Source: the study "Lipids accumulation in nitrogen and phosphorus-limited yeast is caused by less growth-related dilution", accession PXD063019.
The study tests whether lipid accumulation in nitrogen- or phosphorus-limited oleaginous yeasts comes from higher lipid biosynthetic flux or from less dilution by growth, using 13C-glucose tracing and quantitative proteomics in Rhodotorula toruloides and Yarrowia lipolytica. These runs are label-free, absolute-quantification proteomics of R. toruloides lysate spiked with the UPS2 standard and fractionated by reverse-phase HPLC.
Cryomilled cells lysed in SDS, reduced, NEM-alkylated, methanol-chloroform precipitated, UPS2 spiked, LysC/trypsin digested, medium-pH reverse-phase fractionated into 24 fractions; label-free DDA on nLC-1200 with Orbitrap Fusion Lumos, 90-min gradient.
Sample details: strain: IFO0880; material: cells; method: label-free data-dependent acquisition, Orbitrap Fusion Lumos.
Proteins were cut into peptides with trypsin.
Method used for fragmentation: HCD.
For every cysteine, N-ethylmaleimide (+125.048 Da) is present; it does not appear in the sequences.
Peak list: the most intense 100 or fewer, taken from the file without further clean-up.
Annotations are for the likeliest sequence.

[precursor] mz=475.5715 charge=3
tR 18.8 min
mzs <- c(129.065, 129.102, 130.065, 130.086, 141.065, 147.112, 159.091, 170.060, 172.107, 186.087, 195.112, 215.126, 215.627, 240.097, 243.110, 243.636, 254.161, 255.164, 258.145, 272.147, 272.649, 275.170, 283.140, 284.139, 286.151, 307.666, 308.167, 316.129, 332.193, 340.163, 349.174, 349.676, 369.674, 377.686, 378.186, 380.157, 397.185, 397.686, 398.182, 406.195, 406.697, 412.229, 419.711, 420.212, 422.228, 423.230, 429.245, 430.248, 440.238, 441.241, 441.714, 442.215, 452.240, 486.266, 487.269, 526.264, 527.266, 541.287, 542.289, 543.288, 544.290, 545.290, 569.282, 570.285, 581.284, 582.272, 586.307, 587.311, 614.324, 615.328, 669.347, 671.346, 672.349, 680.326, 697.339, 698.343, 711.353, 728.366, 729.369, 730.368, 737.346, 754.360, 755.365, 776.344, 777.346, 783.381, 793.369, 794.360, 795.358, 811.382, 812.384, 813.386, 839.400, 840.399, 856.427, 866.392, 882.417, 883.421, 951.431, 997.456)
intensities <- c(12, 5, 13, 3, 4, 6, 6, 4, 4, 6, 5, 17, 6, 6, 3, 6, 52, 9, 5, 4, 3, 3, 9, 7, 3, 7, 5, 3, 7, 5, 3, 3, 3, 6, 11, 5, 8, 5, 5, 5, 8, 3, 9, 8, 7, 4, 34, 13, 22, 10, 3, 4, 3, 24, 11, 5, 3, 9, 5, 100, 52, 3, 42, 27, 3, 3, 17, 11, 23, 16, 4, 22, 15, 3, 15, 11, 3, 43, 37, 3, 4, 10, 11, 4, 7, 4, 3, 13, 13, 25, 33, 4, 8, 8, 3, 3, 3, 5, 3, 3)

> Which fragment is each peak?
{"147.112": "y1 +K", "275.170": "y2 +Q", "332.193": "y3 +G", "429.245": "y4 +P", "215.126": "y4²⁺", "486.266": "y5 +G", "243.636": "y5²⁺", "543.288": "y6 +G", "272.147": "y6²⁺", "614.324": "y7 +A", "307.666": "y7²⁺", "671.346": "y8 +G", "728.366": "y9 +G", "856.427": "y10 +Q", "254.161": "b2 +RP", "440.238": "b3 +W", "569.282": "b4 +E", "697.339": "b5 +Q", "349.174": "b5²⁺", "754.360": "b6 +G", "377.686": "b6²⁺", "811.382": "b7 +G", "406.195": "b7²⁺", "882.417": "b8 +A", "441.714": "b8²⁺", "129.102": "y1-H2O", "130.086": "y1-NH3", "258.145": "y2-NH3", "526.264": "y6-NH3", "839.400": "y10-NH3", "422.228": "b3-H2O", "793.369": "b7-H2O", "794.360": "b7-NH3", "397.185": "b7-H2O²⁺", "541.287": "a4", "669.347": "a5", "129.065": "internal GA", "186.087": "internal QG", "243.110": "internal QGG", "283.140": "internal PGQ", "284.139": "internal PW", "316.129": "internal WE", "340.163": "internal GPGQ", "159.091": "W immonium", "215.627": "y4²⁺+i", "255.164": "b2+i", "308.167": "y7²⁺+i", "349.676": "b5²⁺+i", "397.686": "b7-H2O²⁺+i", "423.230": "b3-H2O+i", "430.248": "y4+i", "441.241": "b3+i", "487.269": "y5+i", "527.266": "y6-NH3+i", "542.289": "a4+i", "544.290": "y6+i", "545.290": "y6+2i", "570.285": "b4+i", "615.328": "y7+i", "672.349": "y8+i", "698.343": "b5+i", "729.369": "y9+i", "730.368": "y9+2i", "840.399": "y10-NH3+i"}

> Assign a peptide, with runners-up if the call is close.
RPWEQGGAGGPGQK
Assignment confidence: very strong